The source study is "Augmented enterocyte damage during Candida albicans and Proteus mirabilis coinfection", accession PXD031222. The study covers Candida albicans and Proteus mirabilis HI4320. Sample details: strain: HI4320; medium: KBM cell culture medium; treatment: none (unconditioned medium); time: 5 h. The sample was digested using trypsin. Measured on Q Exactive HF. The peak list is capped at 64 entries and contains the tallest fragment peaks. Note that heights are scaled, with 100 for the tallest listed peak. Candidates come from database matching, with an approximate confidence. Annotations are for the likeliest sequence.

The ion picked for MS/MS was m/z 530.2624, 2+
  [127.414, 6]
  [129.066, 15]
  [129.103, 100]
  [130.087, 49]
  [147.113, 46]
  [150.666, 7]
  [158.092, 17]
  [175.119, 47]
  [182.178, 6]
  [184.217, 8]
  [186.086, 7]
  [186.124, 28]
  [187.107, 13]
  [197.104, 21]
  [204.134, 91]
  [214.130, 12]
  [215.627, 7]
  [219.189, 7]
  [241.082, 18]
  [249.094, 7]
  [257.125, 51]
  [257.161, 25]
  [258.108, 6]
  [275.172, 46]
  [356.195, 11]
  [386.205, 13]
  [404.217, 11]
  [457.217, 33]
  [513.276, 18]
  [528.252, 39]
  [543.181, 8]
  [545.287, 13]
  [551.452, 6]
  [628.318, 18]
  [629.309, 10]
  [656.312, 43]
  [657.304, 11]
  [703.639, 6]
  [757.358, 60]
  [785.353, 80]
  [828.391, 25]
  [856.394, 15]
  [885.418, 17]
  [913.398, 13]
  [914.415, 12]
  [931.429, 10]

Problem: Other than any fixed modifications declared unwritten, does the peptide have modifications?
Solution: No.

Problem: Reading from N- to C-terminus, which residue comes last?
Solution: Lysine [K].

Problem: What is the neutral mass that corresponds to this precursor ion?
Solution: M = (m/z − 1.00728) × 2 = 1058.510 Da.

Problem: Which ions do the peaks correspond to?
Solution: 147.113 is y1 +K; 204.134 is y2 +G; 275.172 is y3 +A; 404.217 is y4 +E; 214.130 is b2 +GR; 457.217 is b4 +NE; 528.252 is b5 +A; 656.312 is b6 +Q; 785.353 is b7 +E; 856.394 is b8 +A; 129.103 is y1-H2O; 130.087 is y1-NH3; 186.124 is y2-H2O; 187.107 is y2-NH3; 257.161 is y3-H2O; 386.205 is y4-H2O; 828.391 is y8-H2O; 197.104 is b2-NH3; 628.318 is a6; 757.358 is a7; 129.066 is internal AG; 258.108 is internal QE

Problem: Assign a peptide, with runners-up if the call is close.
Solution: GRNEAQEAGK
Confidence: near certain
Not ruled out: none close

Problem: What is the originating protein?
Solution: 2,3-bisphosphoglycerate-dependent phosphoglycerate mutase (gpmA, B4EST0, Proteus mirabilis), residues 34 to 43.